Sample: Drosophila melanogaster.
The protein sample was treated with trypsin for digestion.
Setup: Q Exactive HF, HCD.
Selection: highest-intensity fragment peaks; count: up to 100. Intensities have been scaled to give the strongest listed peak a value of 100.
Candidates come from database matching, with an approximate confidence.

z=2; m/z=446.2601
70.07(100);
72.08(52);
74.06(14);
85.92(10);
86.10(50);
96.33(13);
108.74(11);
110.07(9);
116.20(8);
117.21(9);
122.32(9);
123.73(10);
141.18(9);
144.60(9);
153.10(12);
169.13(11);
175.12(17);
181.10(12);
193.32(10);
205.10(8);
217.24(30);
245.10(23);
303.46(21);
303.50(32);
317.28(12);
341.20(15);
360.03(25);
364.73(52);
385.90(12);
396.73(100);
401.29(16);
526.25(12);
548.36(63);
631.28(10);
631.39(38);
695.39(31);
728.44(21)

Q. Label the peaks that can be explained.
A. {"175.12": "y1", "401.29": "y3", "548.36": "y4", "695.39": "y5", "396.73": "y6^2", "631.39": "y5-CH4SO", "728.44": "y6-CH4SO", "364.73": "y6-CH4SO^2", "169.13": "a2", "245.10": "int(PM(+15.99))", "70.07": "imm(P)", "72.08": "imm(V)", "86.10": "imm(L/I)"}

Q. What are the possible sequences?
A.
- VPM(+15.99)FIIR: 99%

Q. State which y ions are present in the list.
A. y1, y3, y4, y5 and y6.

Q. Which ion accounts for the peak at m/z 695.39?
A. m/z 695.39 corresponds to y5, i.e. the last 5 residues (MFIIR), charge 1+.

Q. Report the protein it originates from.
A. Prolyl endopeptidase (Dmel\CG5355, Q9VKW5), residues 496 to 502 (shared; other genes: 1).

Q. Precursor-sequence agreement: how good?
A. That is an error of +1.0 ppm, since the calculated m/z is 446.2597.